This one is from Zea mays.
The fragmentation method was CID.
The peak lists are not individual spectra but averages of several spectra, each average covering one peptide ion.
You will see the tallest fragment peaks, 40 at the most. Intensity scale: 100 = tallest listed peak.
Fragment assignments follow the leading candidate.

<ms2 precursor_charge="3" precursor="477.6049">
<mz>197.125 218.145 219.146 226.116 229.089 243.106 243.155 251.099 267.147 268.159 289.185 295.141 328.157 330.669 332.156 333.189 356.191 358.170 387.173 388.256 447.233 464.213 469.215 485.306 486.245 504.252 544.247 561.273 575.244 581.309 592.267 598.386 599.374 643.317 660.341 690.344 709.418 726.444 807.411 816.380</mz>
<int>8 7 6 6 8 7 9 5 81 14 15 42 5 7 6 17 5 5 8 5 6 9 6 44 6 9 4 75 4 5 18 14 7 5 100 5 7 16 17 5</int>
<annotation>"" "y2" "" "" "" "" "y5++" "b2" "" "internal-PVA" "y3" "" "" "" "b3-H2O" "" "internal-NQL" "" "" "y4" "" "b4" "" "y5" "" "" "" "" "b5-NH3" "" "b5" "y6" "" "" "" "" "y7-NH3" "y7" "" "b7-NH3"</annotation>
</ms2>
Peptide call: YSVNQLQLPVAAK (0.99)
PTMs: none | Molecular formula: C65H107N17O19 | Calculated mass: 1429.7929 Da | Explained intensity: 29% | Backbone bonds with an ion: 9 of 12